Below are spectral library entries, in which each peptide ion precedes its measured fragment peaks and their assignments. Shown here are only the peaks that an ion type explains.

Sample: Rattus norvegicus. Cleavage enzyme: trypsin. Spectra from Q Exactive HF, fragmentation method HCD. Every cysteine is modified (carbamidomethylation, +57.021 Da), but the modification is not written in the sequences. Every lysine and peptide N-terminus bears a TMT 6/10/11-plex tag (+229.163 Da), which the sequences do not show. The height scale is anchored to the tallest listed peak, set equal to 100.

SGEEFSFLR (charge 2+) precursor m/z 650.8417
112.087	6	R-17 immonium
120.081	83	F immonium
158.093	17	y1-17
175.119	100	y1
230.171	48	cleaved tag
271.177	23	y2-17
288.205	6	y2
289.209	7	a1
317.204	17	b1
418.244	6	y3-17
503.266	15	b3
604.313	6	a4
632.311	35	b4
641.837	14	parent-18^2+
669.373	17	y5
779.380	20	b5
798.414	9	y6
848.402	19	b6-18
866.411	39	b6
984.484	12	y8
995.465	8	b7-18
1013.483	30	b7
1126.547	21	b8
ID confidence: 0.99

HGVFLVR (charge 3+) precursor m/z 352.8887
110.072	7	H immonium
112.087	26	R-17 immonium
120.081	65	F immonium
158.093	37	y1-17
175.119	100	y1
184.119	25	b1^2+
212.628	10	b2^2+
230.171	57	cleaved tag
257.162	8	y2-17
274.188	18	y2
367.228	14	b1
387.271	27	y3
424.251	39	b2
495.324	6	a3
523.320	10	b3
534.341	40	y4
ID confidence: 0.99

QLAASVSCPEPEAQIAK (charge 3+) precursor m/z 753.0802
133.043	19	C(cam) immonium
199.108	27	int PE-28
227.103	66	int PE
230.171	75	cleaved tag
298.141	25	int PEA
376.276	69	y1
387.133	10	int CPE
426.199	25	int PEAQ
447.314	100	y2
471.313	11	b2
493.299	43	y7^2+
542.347	15	b3
560.398	50	y3
613.389	27	b4
700.424	37	b5
759.494	29	y5
781.487	13	b6-18
799.490	34	b6
868.509	16	b7-18
886.521	29	b7
985.590	66	y7
1018.561	12	a8
1028.541	22	b8-18
1029.529	9	b8-17
1046.553	26	b8
1211.692	18	y9
1272.648	31	b10
ID confidence: 0.95

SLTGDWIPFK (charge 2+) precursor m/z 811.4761
120.081	21	F immonium
159.093	5	W immonium
230.171	55	cleaved tag
317.203	17	b1
376.276	50	y1
402.294	5	a2
430.288	12	b2
523.345	4	y2
531.338	9	b3
620.399	100	y3
703.384	51	b5
733.479	10	y4
802.473	9	parent-18^2+
861.474	6	a6
889.466	31	b6
919.563	18	y5
974.557	6	a7
1002.550	37	b7
1091.607	4	y7
1192.653	4	y8
ID confidence: 0.99

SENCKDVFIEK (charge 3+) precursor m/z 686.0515
120.081	9	F immonium
230.171	100	cleaved tag
376.277	56	y1
505.320	20	y2
596.806	95	b6^2+
618.404	17	y3
646.341	29	b7^2+
680.041	17	parent-18^3+
719.879	28	b8^2+
765.472	27	y4
840.935	13	b10^2+
864.548	28	y5
870.482	12	y10^2+
ID confidence: 0.99

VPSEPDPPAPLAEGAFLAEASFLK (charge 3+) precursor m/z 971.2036
120.081	13	F immonium
183.149	10	int PL-28
211.145	11	int PL
230.171	16	cleaved tag
258.110	7	int AEG
266.151	10	int PPA
282.182	15	int APL
329.240	25	b1
376.276	81	y1
411.225	21	int PLAE
468.246	27	int PLAEG
476.286	6	int PPAPL
489.360	55	y2
539.283	19	int PLAEGA
547.326	4	int PPAPLA
636.430	31	y3
642.367	27	b4
723.462	54	y4
829.438	13	y22^3+
836.438	6	b6-18
854.448	100	b6
905.523	6	y6-18
923.540	36	y6
951.501	9	b7
994.581	44	y7
1029.576	4	y18^2+
1101.590	8	b9-18
1107.661	18	y8
1119.591	88	b9
1254.726	14	y9
1329.715	9	b11
1382.774	4	y11
1400.775	6	b12
1529.814	6	b13
1657.888	6	b15
ID confidence: 0.99